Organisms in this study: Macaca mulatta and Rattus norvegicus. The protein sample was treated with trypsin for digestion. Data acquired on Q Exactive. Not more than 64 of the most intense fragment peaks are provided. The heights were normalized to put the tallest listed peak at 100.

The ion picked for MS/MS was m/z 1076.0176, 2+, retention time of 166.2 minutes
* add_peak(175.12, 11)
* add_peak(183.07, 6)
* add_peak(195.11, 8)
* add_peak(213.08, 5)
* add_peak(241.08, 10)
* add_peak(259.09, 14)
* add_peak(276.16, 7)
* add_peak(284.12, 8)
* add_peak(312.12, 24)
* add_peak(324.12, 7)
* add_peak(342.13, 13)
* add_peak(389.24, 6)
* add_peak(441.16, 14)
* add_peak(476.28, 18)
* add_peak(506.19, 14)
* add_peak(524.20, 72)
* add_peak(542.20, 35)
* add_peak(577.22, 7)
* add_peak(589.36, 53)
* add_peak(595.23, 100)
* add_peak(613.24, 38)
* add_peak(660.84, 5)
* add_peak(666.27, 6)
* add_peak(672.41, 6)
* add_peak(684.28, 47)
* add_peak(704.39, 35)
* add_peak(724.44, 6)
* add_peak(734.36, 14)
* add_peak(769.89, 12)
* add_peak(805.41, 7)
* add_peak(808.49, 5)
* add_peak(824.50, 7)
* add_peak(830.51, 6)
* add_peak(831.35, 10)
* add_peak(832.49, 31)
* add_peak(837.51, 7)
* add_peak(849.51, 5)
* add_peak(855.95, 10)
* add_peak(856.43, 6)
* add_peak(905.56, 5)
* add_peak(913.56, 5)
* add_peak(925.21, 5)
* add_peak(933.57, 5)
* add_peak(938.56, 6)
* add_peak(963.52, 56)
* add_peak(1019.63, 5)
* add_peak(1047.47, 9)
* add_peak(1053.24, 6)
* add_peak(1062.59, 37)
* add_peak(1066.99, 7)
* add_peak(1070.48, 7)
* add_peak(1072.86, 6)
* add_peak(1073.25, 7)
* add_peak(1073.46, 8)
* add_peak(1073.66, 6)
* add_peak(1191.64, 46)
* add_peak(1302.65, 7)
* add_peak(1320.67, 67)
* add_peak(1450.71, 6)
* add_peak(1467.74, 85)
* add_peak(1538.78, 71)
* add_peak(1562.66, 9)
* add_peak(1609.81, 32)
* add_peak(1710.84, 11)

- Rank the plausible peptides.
  [-17.0265]-QAEETAAFEEVMKDLSLTR
Confidence: near certain
Could also be: none found

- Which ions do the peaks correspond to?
  175.12 → y1
276.16 → y2
389.24 → y3
476.28 → y4
589.36 → y5
704.39 → y6
832.49 → y7
963.52 → y8
1062.59 → y9
1191.64 → y10
1320.67 → y11
660.84 → y11 2+
1467.74 → y12
1538.78 → y13
769.89 → y13 2+
1609.81 → y14
805.41 → y14 2+
183.07 → b2
312.12 → b3
441.16 → b4
542.20 → b5
613.24 → b6
684.28 → b7
831.35 → b8
1562.66 → b14
1302.65 → y11-H2O
1450.71 → y12-NH3
524.20 → b5-H2O
595.23 → b6-H2O
666.27 → b7-H2O
284.12 → a3
1066.99 → precursor-H2O 2+
241.08 → int(EE-H2O)
259.09 → int(EE)

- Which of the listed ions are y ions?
  y1, y2, y3, y4, y5, y6, y7, y8, y9, y10, y11, y12, y13 and y14.